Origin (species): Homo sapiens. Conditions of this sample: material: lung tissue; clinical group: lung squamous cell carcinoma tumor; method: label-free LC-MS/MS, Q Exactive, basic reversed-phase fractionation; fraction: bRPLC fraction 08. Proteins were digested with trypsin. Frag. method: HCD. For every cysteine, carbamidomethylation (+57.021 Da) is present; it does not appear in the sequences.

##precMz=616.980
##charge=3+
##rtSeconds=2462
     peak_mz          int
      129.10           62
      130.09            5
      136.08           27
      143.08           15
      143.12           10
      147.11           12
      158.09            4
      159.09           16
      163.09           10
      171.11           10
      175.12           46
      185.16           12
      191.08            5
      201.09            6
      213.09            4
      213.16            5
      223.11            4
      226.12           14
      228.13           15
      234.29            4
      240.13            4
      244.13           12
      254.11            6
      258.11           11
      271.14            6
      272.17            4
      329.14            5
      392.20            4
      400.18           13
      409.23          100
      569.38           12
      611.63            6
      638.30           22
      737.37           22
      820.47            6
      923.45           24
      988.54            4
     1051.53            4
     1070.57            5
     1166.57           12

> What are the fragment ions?
175.12 y1 +R, 409.23 y3 +PH, 638.30 y5 +ND, 737.37 y6 +V, 923.45 y7 +W, 1051.53 y8 +K, 1166.57 y9 +D, 143.08 b1 +(+43.01)-V, 271.14 b2 +Q, 400.18 b3 +E, 158.09 y1-NH3, 392.20 y3-NH3, 254.11 b2-NH3, 143.12 AV-CO internal, 171.11 AV internal, 185.16 VL-CO internal, 201.09 EA internal, 213.09 DP internal, 213.16 VL internal, 244.13 DK internal, 258.11 QE internal, 329.14 QEA internal, 159.09 imm. W

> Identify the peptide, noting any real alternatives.
* (+43.01)-VQEAVLDKWVNDPHR: 0.90

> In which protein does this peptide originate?
Golgi phosphoprotein 3 (GOLPH3, Q9H4A6), residues 217 to 231.

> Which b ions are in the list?
b1, b2 and b3.

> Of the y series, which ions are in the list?
y1, y3, y5, y6, y7, y8 and y9.

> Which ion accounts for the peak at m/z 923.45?
The peak at m/z 923.45 is the ion y7, which here means the last 7 residues (WVNDPHR), charge 1+.